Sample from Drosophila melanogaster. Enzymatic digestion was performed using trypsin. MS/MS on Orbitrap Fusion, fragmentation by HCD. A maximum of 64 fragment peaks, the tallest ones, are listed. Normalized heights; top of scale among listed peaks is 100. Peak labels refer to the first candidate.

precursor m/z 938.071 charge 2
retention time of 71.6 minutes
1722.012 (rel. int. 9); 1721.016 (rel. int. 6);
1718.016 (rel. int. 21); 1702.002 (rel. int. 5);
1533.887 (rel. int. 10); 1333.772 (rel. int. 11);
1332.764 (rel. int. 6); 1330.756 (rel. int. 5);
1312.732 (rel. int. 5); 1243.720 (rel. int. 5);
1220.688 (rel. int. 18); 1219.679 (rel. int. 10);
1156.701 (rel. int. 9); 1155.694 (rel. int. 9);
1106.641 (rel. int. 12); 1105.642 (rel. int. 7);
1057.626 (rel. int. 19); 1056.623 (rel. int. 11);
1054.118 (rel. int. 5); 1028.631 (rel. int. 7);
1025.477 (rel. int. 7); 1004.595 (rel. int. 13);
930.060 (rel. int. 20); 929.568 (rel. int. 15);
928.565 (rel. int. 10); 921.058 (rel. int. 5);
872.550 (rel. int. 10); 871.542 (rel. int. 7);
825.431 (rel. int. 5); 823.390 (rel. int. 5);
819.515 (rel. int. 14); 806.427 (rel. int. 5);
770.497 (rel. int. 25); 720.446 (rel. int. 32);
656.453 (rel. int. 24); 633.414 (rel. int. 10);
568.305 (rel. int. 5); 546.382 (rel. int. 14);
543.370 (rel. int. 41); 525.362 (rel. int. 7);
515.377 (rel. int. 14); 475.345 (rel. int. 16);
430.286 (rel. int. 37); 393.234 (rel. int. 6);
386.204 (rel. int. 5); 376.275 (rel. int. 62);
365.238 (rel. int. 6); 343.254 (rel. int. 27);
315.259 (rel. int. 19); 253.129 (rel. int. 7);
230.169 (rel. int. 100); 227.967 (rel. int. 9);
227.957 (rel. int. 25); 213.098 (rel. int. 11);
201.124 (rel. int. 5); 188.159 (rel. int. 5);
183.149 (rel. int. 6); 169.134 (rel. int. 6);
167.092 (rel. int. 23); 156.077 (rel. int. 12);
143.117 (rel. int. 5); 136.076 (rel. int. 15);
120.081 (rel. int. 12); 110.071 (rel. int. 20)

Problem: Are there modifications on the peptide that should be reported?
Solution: Yes. To be listed: a TMT 6/10/11-plex tag on the N-terminus and a TMT 6/10/11-plex tag on K14.

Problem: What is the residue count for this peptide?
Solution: Residue count: 14.

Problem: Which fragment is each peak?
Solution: 201.12 = internal SL, 230.17 = intact tag, 315.26 = a1, 343.25 = b1, 376.28 = y1, 386.20 = internal LNTG, 430.29 = b2, 475.35 = y2, 515.38 = a3, 525.36 = b3-H2O, 543.37 = b3, 546.38 = y3, 633.41 = y4, 656.45 = b4, 720.45 = y5, 770.50 = b5, 819.52 = y6, 871.54 = b6, 928.57 = b7, 1004.60 = y8, 1028.63 = a8, 1056.62 = b8, 1105.64 = y9, 1155.69 = b9, 1156.70 = b9 iso1, 1219.68 = y10, 1312.73 = b11-NH3, 1332.76 = y11

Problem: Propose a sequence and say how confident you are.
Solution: (tmt)-LSLLNTGQVSSAVK(tmt) - 0.99

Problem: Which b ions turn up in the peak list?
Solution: b1, b2, b3, b4, b5, b6, b7, b8 and b9.